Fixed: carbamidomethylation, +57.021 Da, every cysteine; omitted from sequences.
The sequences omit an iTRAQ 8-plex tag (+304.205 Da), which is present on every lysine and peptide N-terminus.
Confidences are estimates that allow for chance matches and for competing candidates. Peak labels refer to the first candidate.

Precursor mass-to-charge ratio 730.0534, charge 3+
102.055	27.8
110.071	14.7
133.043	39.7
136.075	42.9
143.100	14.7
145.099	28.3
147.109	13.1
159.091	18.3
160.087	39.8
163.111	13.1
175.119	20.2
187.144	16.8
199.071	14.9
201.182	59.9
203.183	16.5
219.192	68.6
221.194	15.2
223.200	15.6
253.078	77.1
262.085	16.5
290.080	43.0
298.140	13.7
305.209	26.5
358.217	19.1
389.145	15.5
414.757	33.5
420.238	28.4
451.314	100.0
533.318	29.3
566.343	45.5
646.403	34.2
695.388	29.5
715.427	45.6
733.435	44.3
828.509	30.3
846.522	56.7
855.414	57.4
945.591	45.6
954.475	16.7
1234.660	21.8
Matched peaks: 102.055 E immonium, 133.043 C(cam) immonium, 262.085 CE-28 internal, 290.080 CE internal, 305.209 intact tag, 389.145 VCE internal, 420.238 b1, 451.314 y1, 533.318 b2, 566.343 y2, 646.403 b3, 695.388 y3, 715.427 b4-18, 733.435 b4, 828.509 b5-18, 846.522 b5, 855.414 y4, 945.591 b6, 954.475 y5, 1234.660 b8
Proposed sequence: DLLSLVCEVCEDK (near certain, 99%)
Modifications: only the fixed ones; Theoretical neutral mass: 2187.1377 Da; Precursor mass error: +0.3 ppm; Explained intensity: 58%; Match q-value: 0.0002; Organism: Penaeus vannamei; Order not shown by the fragments: C7-E8

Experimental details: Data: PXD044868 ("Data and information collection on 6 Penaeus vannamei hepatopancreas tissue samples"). The analysed material came from Penaeus vannamei. Recorded for this sample: material: hepatopancreas; treatment: white spot syndrome virus infection; time: 12 h post infection. Digestion of the proteins employed trypsin. MS used: Q Exactive HF.